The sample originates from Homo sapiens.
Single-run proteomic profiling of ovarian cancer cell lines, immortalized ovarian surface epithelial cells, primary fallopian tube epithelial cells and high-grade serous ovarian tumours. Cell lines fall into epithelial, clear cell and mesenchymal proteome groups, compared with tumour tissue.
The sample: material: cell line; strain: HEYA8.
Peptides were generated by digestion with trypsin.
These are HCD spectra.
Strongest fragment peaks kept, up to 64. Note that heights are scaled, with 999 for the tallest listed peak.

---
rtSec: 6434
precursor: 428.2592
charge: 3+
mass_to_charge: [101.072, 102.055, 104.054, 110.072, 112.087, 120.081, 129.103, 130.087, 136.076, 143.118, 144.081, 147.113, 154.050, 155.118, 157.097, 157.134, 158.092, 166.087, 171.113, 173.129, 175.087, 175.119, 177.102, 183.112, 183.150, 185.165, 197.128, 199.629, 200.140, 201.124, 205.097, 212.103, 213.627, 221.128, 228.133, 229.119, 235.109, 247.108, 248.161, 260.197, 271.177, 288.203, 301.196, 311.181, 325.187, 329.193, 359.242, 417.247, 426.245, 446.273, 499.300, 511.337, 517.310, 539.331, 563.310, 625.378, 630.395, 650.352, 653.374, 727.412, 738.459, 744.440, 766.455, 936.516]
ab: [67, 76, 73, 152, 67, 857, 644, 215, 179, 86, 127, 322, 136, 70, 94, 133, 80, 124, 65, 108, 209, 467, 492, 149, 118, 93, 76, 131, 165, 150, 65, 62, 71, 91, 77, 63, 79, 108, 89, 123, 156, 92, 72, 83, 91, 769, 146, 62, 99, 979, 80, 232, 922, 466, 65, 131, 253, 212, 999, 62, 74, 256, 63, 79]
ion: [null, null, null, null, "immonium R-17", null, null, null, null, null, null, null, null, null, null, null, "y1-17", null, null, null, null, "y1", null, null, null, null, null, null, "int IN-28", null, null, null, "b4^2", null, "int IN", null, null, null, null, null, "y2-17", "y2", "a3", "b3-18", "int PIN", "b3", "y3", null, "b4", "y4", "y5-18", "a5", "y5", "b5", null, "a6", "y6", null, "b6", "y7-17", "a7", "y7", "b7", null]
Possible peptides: {"RATPINLASAIR": "near certain, 99%"}
Monoisotopic mass: 1281.7517 Da
Protein match: RNA polymerase II elongation factor ELL (ELL, P55199)
Position in protein: 178-189
Species: Homo sapiens